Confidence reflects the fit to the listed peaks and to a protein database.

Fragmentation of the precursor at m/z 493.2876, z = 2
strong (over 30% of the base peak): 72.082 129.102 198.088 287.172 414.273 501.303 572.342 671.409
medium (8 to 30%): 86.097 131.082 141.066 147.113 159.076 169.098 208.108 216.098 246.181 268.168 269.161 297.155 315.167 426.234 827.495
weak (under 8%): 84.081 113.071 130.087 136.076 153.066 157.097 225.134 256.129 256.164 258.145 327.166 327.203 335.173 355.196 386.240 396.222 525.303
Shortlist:
1. GTGVVASPAVK (99%)
PTMs: none
Precursor error: +0.3 ppm
Intensity explained: 86%
Cleavages seen: 8 of 10
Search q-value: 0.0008
Species: Verticillium dahliae
Precursor neutral mass: 984.561 Da
Order taken from the database: G1-T2, P8-A9
Fragment assignments: [(72.08, "immonium V"), (84.08, "immonium K-NH3"), (129.10, "y1-H2O"), (130.09, "y1-NH3"), (131.08, "a2"), (141.07, "b2-H2O"), (147.11, "y1"), (157.10, "internal GV"), (159.08, "b2"), (169.10, "internal PA"), (198.09, "b3-H2O"), (216.10, "b3"), (246.18, "y2"), (256.13, "internal ASP"), (256.16, "internal GVV"), (258.15, "internal TGV"), (268.17, "internal PAV"), (287.17, "a4"), (297.16, "b4-H2O"), (315.17, "b4"), (327.17, "internal ASPA"), (327.20, "y7-H2O^2"), (355.20, "internal VASP"), (396.22, "b5-H2O"), (414.27, "y4"), (501.30, "y5"), (572.34, "y6"), (671.41, "y7"), (827.50, "y9")]

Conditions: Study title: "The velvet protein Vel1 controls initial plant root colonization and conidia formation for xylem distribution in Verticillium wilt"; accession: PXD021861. Taxon: Verticillium dahliae JR2. Sample conditions: strain: JR2; material: mycelium; medium: potato dextrose medium; time: 72 h growth; extract: GFP-Trap affinity pull-down. The proteins were cleaved with trypsin. Acquired on Q Exactive HF. Fragment peaks have been charge-reduced to 1+ wherever their charge could be determined.